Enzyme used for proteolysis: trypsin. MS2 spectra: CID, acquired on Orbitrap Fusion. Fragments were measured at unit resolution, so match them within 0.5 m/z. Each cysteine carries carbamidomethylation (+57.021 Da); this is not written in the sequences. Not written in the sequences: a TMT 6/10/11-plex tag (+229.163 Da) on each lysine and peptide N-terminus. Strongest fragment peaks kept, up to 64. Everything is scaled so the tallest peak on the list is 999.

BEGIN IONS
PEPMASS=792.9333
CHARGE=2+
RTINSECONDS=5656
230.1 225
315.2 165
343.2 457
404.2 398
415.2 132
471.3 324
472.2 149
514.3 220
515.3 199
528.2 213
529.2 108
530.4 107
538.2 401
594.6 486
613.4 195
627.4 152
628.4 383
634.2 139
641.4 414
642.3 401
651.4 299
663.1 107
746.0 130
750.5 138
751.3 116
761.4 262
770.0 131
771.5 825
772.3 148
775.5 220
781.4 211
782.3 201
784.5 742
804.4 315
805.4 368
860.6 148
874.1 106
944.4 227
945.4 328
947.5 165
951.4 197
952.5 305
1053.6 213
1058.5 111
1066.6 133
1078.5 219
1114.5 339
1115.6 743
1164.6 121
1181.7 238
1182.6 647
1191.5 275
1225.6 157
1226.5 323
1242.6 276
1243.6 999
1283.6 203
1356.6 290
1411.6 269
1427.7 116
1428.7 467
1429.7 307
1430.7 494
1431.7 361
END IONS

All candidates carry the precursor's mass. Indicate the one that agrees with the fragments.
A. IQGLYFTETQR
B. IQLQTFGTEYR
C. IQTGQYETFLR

IQGLYFTETQR, candidate A. Totals of matched b and y ions: 14 for A, 5 for B and 5 for C.

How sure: high
Interpreted peaks:
- a1, 315.2
- b1, 343.2
- y3, 404.2
- b2, 471.3
- b3, 528.2
- a4, 613.4
- y5, 634.2
- b4, 641.4
- y6, 781.4
- b5, 804.4
- y7, 944.4
- b6, 951.4
- y9, 1114.5
- b8-NH3, 1164.6
- b8, 1181.7
- y10-NH3, 1225.6
- y10, 1242.6